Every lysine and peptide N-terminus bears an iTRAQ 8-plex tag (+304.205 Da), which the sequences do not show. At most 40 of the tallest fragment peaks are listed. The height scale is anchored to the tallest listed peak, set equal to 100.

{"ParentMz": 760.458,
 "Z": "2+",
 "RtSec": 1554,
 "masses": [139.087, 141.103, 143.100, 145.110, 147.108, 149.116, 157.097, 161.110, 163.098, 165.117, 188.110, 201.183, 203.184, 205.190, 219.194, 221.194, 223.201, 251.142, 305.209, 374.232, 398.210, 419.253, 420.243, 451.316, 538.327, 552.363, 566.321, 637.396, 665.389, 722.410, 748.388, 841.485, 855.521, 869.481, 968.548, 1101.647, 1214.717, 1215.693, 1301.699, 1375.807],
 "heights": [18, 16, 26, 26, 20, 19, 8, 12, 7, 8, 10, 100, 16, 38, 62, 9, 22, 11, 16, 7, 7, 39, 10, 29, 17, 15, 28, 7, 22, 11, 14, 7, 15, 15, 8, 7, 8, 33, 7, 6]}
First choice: NFVGFVTK
Confidence: 0.99
PTMs: only the fixed ones | Formula: C58[13C]14H114N16[15N]2O17 | Calculated monoisotopic mass: 1518.9020 Da | Source protein: Enoyl-CoA delta isomerase 1, mitochondrial (A0A3Q1FJV8) | Protein positions: 274-281 | Taxon: Acanthochromis polyacanthus | Measured neutral mass: 1518.901 Da
Fragment ions:
tag ion 305.21
b1 419.25
y1 451.32
a2 538.33
y2 552.36
b2 566.32
a3 637.40
b3 665.39
b4 722.41
a5 841.49
y5 855.52
b5 869.48
b6 968.55
y7 1101.65

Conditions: Sample: Acanthochromis polyacanthus. Sample conditions: material: whole brain; time: juvenile, 5 weeks old; extract: protein, tryptic peptides, SCX fractionated; mixed channels: control and elevated CO2 (short-term, long-term, inter-generational) for sensitive and tolerant parental phenotypes. The sample was digested using trypsin. Spectrometer: Q Exactive HF.